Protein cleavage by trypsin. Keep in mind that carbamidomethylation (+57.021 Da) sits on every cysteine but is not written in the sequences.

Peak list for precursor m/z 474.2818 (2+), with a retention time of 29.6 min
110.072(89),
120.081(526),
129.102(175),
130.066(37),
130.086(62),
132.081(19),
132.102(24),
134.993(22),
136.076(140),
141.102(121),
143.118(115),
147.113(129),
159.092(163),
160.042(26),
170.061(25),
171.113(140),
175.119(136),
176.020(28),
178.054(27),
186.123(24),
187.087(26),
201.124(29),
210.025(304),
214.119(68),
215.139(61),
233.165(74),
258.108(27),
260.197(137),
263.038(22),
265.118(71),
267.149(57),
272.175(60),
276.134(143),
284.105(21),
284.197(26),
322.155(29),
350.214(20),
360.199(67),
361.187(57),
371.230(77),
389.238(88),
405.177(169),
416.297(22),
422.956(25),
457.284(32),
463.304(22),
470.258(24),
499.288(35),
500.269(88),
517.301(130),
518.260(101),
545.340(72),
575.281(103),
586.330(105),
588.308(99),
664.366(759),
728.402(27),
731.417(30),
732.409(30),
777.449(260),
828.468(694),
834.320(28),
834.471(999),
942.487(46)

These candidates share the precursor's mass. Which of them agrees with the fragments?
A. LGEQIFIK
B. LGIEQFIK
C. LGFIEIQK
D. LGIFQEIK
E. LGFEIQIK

D, namely LGIFQEIK. Per candidate, the matched b and y ions number 5 for A, 7 for B, 5 for C, 9 for D and 5 for E.

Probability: 0.99
Annotation: 834.471 -> y7; 664.366 -> y5; 120.081 -> F immonium; 777.449 -> y6; 129.102 -> y1-H2O; 405.177 -> int(FQE); 276.134 -> int(FQ); 171.113 -> b2; 260.197 -> y2; 517.301 -> y4; 147.113 -> y1; 143.118 -> a2; 518.260 -> int(IFQE); 389.238 -> y3; 500.269 -> y4-NH3; 371.230 -> y3-H2O; 130.086 -> y1-NH3; 499.288 -> y4-H2O; 258.108 -> int(QE); 284.197 -> b3